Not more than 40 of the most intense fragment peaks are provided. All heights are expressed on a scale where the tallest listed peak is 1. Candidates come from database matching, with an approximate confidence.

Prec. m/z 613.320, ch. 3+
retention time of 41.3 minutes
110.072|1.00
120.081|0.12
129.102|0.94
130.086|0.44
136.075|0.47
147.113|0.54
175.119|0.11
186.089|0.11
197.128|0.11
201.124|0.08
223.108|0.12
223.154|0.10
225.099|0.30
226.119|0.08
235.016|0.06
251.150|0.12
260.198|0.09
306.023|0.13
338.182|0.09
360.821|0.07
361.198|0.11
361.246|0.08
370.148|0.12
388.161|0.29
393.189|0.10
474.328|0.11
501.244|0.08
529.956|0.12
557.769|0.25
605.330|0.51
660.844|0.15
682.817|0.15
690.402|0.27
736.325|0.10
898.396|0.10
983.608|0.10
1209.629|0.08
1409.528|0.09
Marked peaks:
147.113	y1
260.198	y2
361.246	y3
474.328	y4
690.402	y6
1209.629	y11
605.330	y11++
529.956	y14+++
388.161	b3
501.244	b4
898.396	b8
682.817	b12++
129.102	y1-H2O
130.086	y1-NH3
660.844	y12-NH3++
370.148	b3-H2O
223.108	a2
223.154	int HL-CO
225.099	int SH
226.119	int QP
251.150	int HL
338.182	int SHL
110.072	imm H
136.075	imm Y
Peptide: YSHLQPGDHLTDITLK - 99%
Modifications: none | Calculated monoisotopic mass: 1836.9370 Da | Explained intensity: 80% | Bonds covered: 10 of 15 | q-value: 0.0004 | Observed mass: 1836.938 Da | Order taken from the database: Y1-S2, P6-D8, H9-L10, T11-D12

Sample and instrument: The biological material was derived from Homo sapiens. Conditions of this sample: run type: fraction series; material: kidney cortex biopsy, pooled; fraction: gel slice 12. Proteolytic enzyme: trypsin. The instrument was Q Exactive HF.